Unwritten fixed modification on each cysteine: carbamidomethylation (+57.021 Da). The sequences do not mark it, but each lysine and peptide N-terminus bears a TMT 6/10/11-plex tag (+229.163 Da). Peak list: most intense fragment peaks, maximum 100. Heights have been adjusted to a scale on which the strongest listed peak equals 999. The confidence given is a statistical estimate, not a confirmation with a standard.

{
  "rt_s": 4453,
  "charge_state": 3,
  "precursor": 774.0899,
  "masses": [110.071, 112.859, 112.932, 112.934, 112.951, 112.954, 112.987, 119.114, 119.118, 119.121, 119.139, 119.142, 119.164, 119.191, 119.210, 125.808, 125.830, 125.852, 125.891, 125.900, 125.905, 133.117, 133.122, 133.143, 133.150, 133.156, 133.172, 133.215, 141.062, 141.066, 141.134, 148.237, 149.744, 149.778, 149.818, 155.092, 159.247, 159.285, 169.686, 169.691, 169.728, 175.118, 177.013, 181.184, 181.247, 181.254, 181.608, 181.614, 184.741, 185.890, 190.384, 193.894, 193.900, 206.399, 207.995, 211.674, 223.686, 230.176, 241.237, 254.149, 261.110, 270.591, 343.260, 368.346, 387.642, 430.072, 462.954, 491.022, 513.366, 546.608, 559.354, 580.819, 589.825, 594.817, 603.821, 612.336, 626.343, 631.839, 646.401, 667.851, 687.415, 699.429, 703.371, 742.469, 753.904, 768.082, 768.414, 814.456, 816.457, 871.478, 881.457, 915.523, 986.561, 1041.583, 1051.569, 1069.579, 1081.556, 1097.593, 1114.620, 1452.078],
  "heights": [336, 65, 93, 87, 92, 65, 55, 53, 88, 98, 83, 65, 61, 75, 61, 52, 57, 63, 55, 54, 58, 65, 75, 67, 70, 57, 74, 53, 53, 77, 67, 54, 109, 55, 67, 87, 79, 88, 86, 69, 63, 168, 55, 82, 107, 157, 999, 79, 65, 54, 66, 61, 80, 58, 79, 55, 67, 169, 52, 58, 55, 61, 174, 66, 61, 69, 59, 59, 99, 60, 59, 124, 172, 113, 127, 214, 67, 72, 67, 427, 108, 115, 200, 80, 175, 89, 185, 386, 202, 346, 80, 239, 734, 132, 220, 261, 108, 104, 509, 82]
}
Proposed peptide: IGLGEDGPTHQAVEQLASLR - firm
Elemental formula: C97[13C]4H167N28[15N]O33
Precursor mass error: +4.0 ppm
Explained intensity: 46%
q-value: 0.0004
Protein match: Transketolase 2 (tktB, P33570)
Location: 463-482
Protein's organism: Escherichia coli
Precursor neutral mass: 2319.248 Da
Specificity: one end was not made by the enzyme
Residues the ladder does not order: G2-L3, G4-E5, P8-T9, L16-L19
Annotated peaks: [(110.071, "H immonium"), (175.118, "y1"), (343.260, "b1"), (513.366, "b3"), (559.354, "y5"), (594.817, "b10-H2O++"), (603.821, "b10++"), (626.343, "y11++"), (667.851, "b11++"), (687.415, "y6"), (699.429, "b5"), (703.371, "b12++"), (753.904, "y14++"), (768.082, "precursor-H2O+++"), (768.414, "precursor-NH3+++"), (814.456, "b6"), (816.457, "y7"), (871.478, "b7"), (881.457, "b15++"), (915.523, "y8"), (986.561, "y9"), (1041.583, "a9"), (1051.569, "b9-H2O"), (1069.579, "b9"), (1097.593, "y10-NH3"), (1114.620, "y10")]

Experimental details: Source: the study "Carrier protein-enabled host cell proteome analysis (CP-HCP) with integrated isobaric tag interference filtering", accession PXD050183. The sample is from Escherichia coli. The sample: strain: DH5-alpha; material: cell lysate digest; medium: LB broth. Digested with trypsin. For these measurements the instrument was Orbitrap Fusion and fragmentation was done by HCD.